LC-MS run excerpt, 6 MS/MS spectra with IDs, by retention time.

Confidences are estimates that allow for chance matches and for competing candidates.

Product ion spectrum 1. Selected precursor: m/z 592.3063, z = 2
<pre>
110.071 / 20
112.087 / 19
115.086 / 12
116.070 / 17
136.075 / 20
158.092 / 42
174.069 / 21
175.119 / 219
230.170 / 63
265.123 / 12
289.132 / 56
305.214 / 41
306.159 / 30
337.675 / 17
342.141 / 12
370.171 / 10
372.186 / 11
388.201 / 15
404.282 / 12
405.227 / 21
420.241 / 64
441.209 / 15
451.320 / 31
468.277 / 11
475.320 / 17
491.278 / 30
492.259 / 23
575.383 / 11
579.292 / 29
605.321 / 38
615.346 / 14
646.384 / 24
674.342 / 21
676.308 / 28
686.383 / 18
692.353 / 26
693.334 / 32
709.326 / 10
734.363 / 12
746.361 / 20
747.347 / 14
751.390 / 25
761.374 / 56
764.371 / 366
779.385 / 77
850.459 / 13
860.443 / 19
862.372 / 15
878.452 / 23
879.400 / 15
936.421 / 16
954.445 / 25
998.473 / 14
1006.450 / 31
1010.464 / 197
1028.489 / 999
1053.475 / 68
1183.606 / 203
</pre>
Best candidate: (tmtpro)-DANSSVMR 99%
Precursor error: -0.6 ppm
Annotation:
<pre>
110.071 / 20 = unknown
112.087 / 19 = Imm-R-17
115.086 / 12 = unknown
116.070 / 17 = unknown
136.075 / 20 = unknown
158.092 / 42 = y1-17
174.069 / 21 = unknown
175.119 / 219 = y1
230.170 / 63 = unknown
265.123 / 12 = unknown
289.132 / 56 = y2-17
305.214 / 41 = cleaved tag
306.159 / 30 = y2
337.675 / 17 = unknown
342.141 / 12 = unknown
370.171 / 10 = unknown
372.186 / 11 = unknown
388.201 / 15 = y3-17
404.282 / 12 = unknown
405.227 / 21 = y3
420.241 / 64 = b1
441.209 / 15 = unknown
451.320 / 31 = unknown
468.277 / 11 = unknown
475.320 / 17 = unknown
491.278 / 30 = b2
492.259 / 23 = y4
575.383 / 11 = unknown
579.292 / 29 = y5
605.321 / 38 = b3
615.346 / 14 = unknown
646.384 / 24 = unknown
674.342 / 21 = b4-18
676.308 / 28 = y6-17
686.383 / 18 = unknown
692.353 / 26 = b4
693.334 / 32 = y6
709.326 / 10 = unknown
734.363 / 12 = unknown
746.361 / 20 = y7-18
747.347 / 14 = y7-17
751.390 / 25 = a5
761.374 / 56 = b5-18
764.371 / 366 = y7
779.385 / 77 = b5
850.459 / 13 = a6
860.443 / 19 = b6-18
862.372 / 15 = unknown
878.452 / 23 = b6
879.400 / 15 = unknown
936.421 / 16 = unknown
954.445 / 25 = unknown
998.473 / 14 = unknown
1006.450 / 31 = unknown
1010.464 / 197 = unknown
1028.489 / 999 = unknown
1053.475 / 68 = unknown
1183.606 / 203 = p
</pre>

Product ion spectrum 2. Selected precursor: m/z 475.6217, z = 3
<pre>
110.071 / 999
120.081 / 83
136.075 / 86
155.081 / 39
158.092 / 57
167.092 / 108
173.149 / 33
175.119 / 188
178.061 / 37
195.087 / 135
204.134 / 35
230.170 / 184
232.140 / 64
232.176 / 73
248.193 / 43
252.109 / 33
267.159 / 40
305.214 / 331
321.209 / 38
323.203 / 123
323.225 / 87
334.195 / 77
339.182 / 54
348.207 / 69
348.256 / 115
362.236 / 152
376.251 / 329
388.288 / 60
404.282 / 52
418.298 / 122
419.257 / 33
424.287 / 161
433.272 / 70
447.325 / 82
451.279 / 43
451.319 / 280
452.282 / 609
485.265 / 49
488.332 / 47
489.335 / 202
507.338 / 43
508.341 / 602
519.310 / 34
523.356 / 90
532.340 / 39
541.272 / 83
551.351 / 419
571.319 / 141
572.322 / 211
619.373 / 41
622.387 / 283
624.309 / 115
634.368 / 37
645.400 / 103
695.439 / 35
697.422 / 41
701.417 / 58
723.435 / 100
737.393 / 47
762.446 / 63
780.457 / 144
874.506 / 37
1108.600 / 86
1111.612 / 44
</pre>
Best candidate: (tmtpro)-FVATGHGK(tmtpro) 99%
Precursor error: -0.0 ppm
Annotation:
<pre>
110.071 / 999 = Imm-H
120.081 / 83 = Imm-F
136.075 / 86 = unknown
155.081 / 39 = unknown
158.092 / 57 = unknown
167.092 / 108 = int. GH-28
173.149 / 33 = unknown
175.119 / 188 = unknown
178.061 / 37 = unknown
195.087 / 135 = int. GH
204.134 / 35 = unknown
230.170 / 184 = unknown
232.140 / 64 = unknown
232.176 / 73 = unknown
248.193 / 43 = unknown
252.109 / 33 = int. GHG
267.159 / 40 = unknown
305.214 / 331 = cleaved tag
321.209 / 38 = unknown
323.203 / 123 = y3^2+
323.225 / 87 = unknown
334.195 / 77 = unknown
339.182 / 54 = unknown
348.207 / 69 = unknown
348.256 / 115 = unknown
362.236 / 152 = unknown
376.251 / 329 = unknown
388.288 / 60 = unknown
404.282 / 52 = unknown
418.298 / 122 = unknown
419.257 / 33 = unknown
424.287 / 161 = a1
433.272 / 70 = unknown
447.325 / 82 = unknown
451.279 / 43 = unknown
451.319 / 280 = y1
452.282 / 609 = b1
485.265 / 49 = unknown
488.332 / 47 = unknown
489.335 / 202 = unknown
507.338 / 43 = unknown
508.341 / 602 = y2
519.310 / 34 = unknown
523.356 / 90 = a2
532.340 / 39 = unknown
541.272 / 83 = unknown
551.351 / 419 = b2
571.319 / 141 = unknown
572.322 / 211 = unknown
619.373 / 41 = unknown
622.387 / 283 = b3
624.309 / 115 = unknown
634.368 / 37 = unknown
645.400 / 103 = y3
695.439 / 35 = a4
697.422 / 41 = unknown
701.417 / 58 = unknown
723.435 / 100 = b4
737.393 / 47 = unknown
762.446 / 63 = b5-18
780.457 / 144 = b5
874.506 / 37 = y6
1108.600 / 86 = unknown
1111.612 / 44 = unknown
</pre>

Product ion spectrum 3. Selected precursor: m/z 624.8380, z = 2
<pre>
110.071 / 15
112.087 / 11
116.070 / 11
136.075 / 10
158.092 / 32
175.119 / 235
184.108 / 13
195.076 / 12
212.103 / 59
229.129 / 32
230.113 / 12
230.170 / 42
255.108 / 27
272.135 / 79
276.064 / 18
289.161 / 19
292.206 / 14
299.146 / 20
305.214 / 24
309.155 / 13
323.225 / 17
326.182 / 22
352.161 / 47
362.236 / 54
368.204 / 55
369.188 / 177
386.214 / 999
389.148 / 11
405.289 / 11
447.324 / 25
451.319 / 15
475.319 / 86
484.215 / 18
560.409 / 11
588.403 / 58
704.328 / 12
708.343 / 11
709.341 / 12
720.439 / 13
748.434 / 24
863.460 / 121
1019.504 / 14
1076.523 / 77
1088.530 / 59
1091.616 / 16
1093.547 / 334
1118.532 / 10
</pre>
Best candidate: (tmtpro)-GLLC(cam)DPNR 99%
Precursor error: -0.2 ppm
Annotation:
<pre>
110.071 / 15 = unknown
112.087 / 11 = Imm-R-17
116.070 / 11 = unknown
136.075 / 10 = unknown
158.092 / 32 = y1-17
175.119 / 235 = y1
184.108 / 13 = int. PN-28
195.076 / 12 = unknown
212.103 / 59 = int. PN
229.129 / 32 = unknown
230.113 / 12 = unknown
230.170 / 42 = unknown
255.108 / 27 = unknown
272.135 / 79 = y2-17
276.064 / 18 = int. C(cam)D
289.161 / 19 = y2
292.206 / 14 = unknown
299.146 / 20 = unknown
305.214 / 24 = cleaved tag
309.155 / 13 = unknown
323.225 / 17 = unknown
326.182 / 22 = unknown
352.161 / 47 = unknown
362.236 / 54 = b1
368.204 / 55 = y3-18
369.188 / 177 = y3-17
386.214 / 999 = y3
389.148 / 11 = int. LC(cam)D
405.289 / 11 = unknown
447.324 / 25 = a2
451.319 / 15 = unknown
475.319 / 86 = b2
484.215 / 18 = y4-17
560.409 / 11 = a3
588.403 / 58 = b3
704.328 / 12 = unknown
708.343 / 11 = unknown
709.341 / 12 = unknown
720.439 / 13 = a4
748.434 / 24 = b4
863.460 / 121 = b5
1019.504 / 14 = unknown
1076.523 / 77 = unknown
1088.530 / 59 = unknown
1091.616 / 16 = unknown
1093.547 / 334 = unknown
1118.532 / 10 = unknown
</pre>

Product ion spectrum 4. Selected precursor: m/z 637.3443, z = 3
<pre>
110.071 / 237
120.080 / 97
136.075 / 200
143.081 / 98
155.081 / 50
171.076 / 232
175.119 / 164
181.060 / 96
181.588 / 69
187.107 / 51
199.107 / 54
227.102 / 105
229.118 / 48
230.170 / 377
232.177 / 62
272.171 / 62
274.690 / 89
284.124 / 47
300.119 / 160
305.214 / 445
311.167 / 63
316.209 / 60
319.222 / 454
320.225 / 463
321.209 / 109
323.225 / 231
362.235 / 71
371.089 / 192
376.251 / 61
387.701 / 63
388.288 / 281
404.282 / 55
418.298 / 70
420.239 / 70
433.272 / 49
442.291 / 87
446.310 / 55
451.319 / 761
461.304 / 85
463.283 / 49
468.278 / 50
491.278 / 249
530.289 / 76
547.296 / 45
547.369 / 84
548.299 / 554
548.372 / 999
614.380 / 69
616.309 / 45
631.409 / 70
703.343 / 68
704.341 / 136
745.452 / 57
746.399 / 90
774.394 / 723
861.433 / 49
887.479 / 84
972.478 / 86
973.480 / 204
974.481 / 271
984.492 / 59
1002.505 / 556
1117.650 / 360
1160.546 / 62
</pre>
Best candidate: (tmtpro)-GEGPELDVNM(ox)PK(tmtpro) 99%
Precursor error: -0.1 ppm
Annotation:
<pre>
110.071 / 237 = unknown
120.080 / 97 = unknown
136.075 / 200 = unknown
143.081 / 98 = unknown
155.081 / 50 = unknown
171.076 / 232 = unknown
175.119 / 164 = unknown
181.060 / 96 = unknown
181.588 / 69 = unknown
187.107 / 51 = unknown
199.107 / 54 = unknown
227.102 / 105 = unknown
229.118 / 48 = unknown
230.170 / 377 = unknown
232.177 / 62 = unknown
272.171 / 62 = unknown
274.690 / 89 = y2^2+
284.124 / 47 = int. EGP
300.119 / 160 = unknown
305.214 / 445 = cleaved tag
311.167 / 63 = unknown
316.209 / 60 = unknown
319.222 / 454 = unknown
320.225 / 463 = unknown
321.209 / 109 = unknown
323.225 / 231 = unknown
362.235 / 71 = b1
371.089 / 192 = unknown
376.251 / 61 = unknown
387.701 / 63 = unknown
388.288 / 281 = unknown
404.282 / 55 = unknown
418.298 / 70 = unknown
420.239 / 70 = unknown
433.272 / 49 = unknown
442.291 / 87 = unknown
446.310 / 55 = unknown
451.319 / 761 = y1
461.304 / 85 = unknown
463.283 / 49 = a2
468.278 / 50 = unknown
491.278 / 249 = b2
530.289 / 76 = b3-18
547.296 / 45 = unknown
547.369 / 84 = unknown
548.299 / 554 = b3
548.372 / 999 = y2
614.380 / 69 = unknown
616.309 / 45 = unknown
631.409 / 70 = y3-64
703.343 / 68 = unknown
704.341 / 136 = unknown
745.452 / 57 = y4-64
746.399 / 90 = a5
774.394 / 723 = b5
861.433 / 49 = unknown
887.479 / 84 = b6
972.478 / 86 = unknown
973.480 / 204 = unknown
974.481 / 271 = unknown
984.492 / 59 = b7-18
1002.505 / 556 = b7
1117.650 / 360 = unknown
1160.546 / 62 = unknown
</pre>

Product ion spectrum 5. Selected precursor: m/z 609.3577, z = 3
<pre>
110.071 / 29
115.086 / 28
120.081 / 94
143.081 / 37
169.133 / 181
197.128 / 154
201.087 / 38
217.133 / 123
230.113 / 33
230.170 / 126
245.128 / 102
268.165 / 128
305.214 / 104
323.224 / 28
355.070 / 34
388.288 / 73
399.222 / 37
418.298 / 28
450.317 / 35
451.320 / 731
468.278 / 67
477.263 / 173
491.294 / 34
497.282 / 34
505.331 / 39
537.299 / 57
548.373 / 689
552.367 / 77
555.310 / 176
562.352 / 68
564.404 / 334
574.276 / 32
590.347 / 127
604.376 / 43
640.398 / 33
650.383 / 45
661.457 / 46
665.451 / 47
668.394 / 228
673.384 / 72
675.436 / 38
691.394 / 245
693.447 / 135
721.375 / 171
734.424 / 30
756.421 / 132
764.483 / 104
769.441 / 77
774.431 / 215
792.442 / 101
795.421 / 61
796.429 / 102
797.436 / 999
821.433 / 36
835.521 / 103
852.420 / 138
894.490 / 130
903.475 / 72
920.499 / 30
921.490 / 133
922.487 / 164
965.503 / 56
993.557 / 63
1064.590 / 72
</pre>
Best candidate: (tmtpro)-GDLTTEPFLPK(tmtpro) 99%
Precursor error: +1.7 ppm
Annotation:
<pre>
110.071 / 29 = unknown
115.086 / 28 = unknown
120.081 / 94 = Imm-F
143.081 / 37 = unknown
169.133 / 181 = unknown
197.128 / 154 = unknown
201.087 / 38 = unknown
217.133 / 123 = unknown
230.113 / 33 = unknown
230.170 / 126 = unknown
245.128 / 102 = unknown
268.165 / 128 = unknown
305.214 / 104 = cleaved tag
323.224 / 28 = unknown
355.070 / 34 = unknown
388.288 / 73 = unknown
399.222 / 37 = unknown
418.298 / 28 = unknown
450.317 / 35 = unknown
451.320 / 731 = y1
468.278 / 67 = unknown
477.263 / 173 = b2
491.294 / 34 = unknown
497.282 / 34 = unknown
505.331 / 39 = unknown
537.299 / 57 = unknown
548.373 / 689 = y2
552.367 / 77 = unknown
555.310 / 176 = unknown
562.352 / 68 = a3
564.404 / 334 = unknown
574.276 / 32 = unknown
590.347 / 127 = b3
604.376 / 43 = unknown
640.398 / 33 = unknown
650.383 / 45 = unknown
661.457 / 46 = y3
665.451 / 47 = unknown
668.394 / 228 = unknown
673.384 / 72 = b4-18
675.436 / 38 = unknown
691.394 / 245 = b4
693.447 / 135 = unknown
721.375 / 171 = unknown
734.424 / 30 = unknown
756.421 / 132 = unknown
764.483 / 104 = unknown
769.441 / 77 = unknown
774.431 / 215 = b5-18
792.442 / 101 = b5
795.421 / 61 = unknown
796.429 / 102 = unknown
797.436 / 999 = unknown
821.433 / 36 = unknown
835.521 / 103 = unknown
852.420 / 138 = unknown
894.490 / 130 = unknown
903.475 / 72 = b6-18
920.499 / 30 = unknown
921.490 / 133 = b6
922.487 / 164 = unknown
965.503 / 56 = unknown
993.557 / 63 = unknown
1064.590 / 72 = unknown
</pre>

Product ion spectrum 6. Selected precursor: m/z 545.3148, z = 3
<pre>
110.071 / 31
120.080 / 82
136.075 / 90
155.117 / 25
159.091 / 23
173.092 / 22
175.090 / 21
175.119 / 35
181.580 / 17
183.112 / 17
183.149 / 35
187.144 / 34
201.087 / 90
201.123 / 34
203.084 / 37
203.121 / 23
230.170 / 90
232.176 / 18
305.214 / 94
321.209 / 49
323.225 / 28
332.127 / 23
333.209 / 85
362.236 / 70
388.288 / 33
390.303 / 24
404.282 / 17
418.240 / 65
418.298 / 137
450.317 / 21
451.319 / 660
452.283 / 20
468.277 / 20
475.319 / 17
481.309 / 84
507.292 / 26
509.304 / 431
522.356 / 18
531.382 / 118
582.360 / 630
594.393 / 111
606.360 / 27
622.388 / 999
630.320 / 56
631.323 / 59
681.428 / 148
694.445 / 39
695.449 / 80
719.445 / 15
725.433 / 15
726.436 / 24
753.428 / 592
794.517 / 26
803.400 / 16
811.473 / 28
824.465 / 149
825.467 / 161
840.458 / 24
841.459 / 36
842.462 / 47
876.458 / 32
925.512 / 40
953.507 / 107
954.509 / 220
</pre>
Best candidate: (tmtpro)-GFIMAEVMK(tmtpro) 99%
Precursor error: -0.2 ppm
Annotation:
<pre>
110.071 / 31 = unknown
120.080 / 82 = Imm-F
136.075 / 90 = unknown
155.117 / 25 = unknown
159.091 / 23 = unknown
173.092 / 22 = int. AE-28
175.090 / 21 = int. MA-28
175.119 / 35 = unknown
181.580 / 17 = unknown
183.112 / 17 = unknown
183.149 / 35 = unknown
187.144 / 34 = unknown
201.087 / 90 = int. AE
201.123 / 34 = unknown
203.084 / 37 = int. MA
203.121 / 23 = unknown
230.170 / 90 = unknown
232.176 / 18 = unknown
305.214 / 94 = cleaved tag
321.209 / 49 = unknown
323.225 / 28 = unknown
332.127 / 23 = int. MAE
333.209 / 85 = unknown
362.236 / 70 = b1
388.288 / 33 = unknown
390.303 / 24 = unknown
404.282 / 17 = unknown
418.240 / 65 = unknown
418.298 / 137 = unknown
450.317 / 21 = unknown
451.319 / 660 = y1
452.283 / 20 = unknown
468.277 / 20 = unknown
475.319 / 17 = unknown
481.309 / 84 = a2
507.292 / 26 = unknown
509.304 / 431 = b2
522.356 / 18 = unknown
531.382 / 118 = unknown
582.360 / 630 = y2
594.393 / 111 = a3
606.360 / 27 = unknown
622.388 / 999 = b3
630.320 / 56 = unknown
631.323 / 59 = unknown
681.428 / 148 = y3
694.445 / 39 = unknown
695.449 / 80 = unknown
719.445 / 15 = unknown
725.433 / 15 = a4
726.436 / 24 = unknown
753.428 / 592 = b4
794.517 / 26 = unknown
803.400 / 16 = unknown
811.473 / 28 = unknown
824.465 / 149 = b5
825.467 / 161 = unknown
840.458 / 24 = unknown
841.459 / 36 = unknown
842.462 / 47 = unknown
876.458 / 32 = unknown
925.512 / 40 = a6
953.507 / 107 = b6
954.509 / 220 = unknown
</pre>

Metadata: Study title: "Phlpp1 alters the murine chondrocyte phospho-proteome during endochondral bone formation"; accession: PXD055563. Species sampled: Mus musculus. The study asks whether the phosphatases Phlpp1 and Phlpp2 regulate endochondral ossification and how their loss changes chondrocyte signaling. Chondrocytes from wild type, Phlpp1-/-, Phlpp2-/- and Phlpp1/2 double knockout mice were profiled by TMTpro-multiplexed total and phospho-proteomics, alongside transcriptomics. Sample details: material: chondrocytes; extract: total protein (unenriched); fraction: 05. The protease here was trypsin. Note that the instrument was Orbitrap Fusion Lumos.